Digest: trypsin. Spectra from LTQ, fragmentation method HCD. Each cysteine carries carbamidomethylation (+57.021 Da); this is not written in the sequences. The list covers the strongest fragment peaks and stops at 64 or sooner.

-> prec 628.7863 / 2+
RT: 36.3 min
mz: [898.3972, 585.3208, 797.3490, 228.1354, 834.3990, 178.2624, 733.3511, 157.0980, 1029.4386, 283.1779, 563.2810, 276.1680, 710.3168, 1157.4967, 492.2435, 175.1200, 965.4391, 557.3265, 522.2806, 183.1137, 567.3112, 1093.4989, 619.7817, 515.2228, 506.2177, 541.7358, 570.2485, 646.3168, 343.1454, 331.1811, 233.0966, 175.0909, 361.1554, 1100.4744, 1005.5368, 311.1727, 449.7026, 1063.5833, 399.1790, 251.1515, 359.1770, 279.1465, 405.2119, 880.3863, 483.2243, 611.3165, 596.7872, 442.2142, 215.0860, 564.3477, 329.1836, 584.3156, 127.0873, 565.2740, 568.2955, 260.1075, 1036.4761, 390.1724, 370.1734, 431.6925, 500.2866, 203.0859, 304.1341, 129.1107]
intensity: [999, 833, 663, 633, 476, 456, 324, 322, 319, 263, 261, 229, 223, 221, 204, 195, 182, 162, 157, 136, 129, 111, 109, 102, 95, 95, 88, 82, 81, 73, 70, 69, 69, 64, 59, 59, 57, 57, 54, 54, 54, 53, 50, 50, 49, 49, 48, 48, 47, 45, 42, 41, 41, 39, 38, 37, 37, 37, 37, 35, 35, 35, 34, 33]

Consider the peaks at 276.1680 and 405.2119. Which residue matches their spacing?
Gap: 129.0439 | Match: glutamate (E) | Residue mass: 129.0426

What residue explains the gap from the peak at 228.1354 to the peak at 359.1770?
They sit 131.0416 apart, and that matches methionine (M) (residue mass 131.0405).

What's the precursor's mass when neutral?
Taking the proton mass 1.00728 off the m/z and then multiplying by 2 gives 1255.558 Da.

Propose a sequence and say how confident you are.
1. VGAMTSM(ox)ASETR (prob. 0.99)

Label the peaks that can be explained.
175.1200 y1; 276.1680 y2; 405.2119 y3; 492.2435 y4; 563.2810 y5; 710.3168 y6; 797.3490 y7; 399.1790 y7^2; 898.3972 y8; 449.7026 y8^2; 1029.4386 y9; 515.2228 y9^2; 1100.4744 y10; 1157.4967 y11; 157.0980 b2; 228.1354 b3; 359.1770 b4; 646.3168 y6-64; 733.3511 y7-64; 390.1724 y7-18^2; 834.3990 y8-64; 880.3863 y8-18; 965.4391 y9-64; 483.2243 y9-64^2; 506.2177 y9-18^2; 1036.4761 y10-64; 541.7358 y10-18^2; 1093.4989 y11-64; 570.2485 y11-18^2; 442.2142 b5-18; 331.1811 a4; 596.7872 parent-64^2; 619.7817 parent-18^2; 175.0909 internal AM-28; 203.0859 internal AM; 215.0860 internal MT-18; 233.0966 internal MT; 260.1075 internal GAM; 304.1341 internal AMT; 361.1554 internal GAMT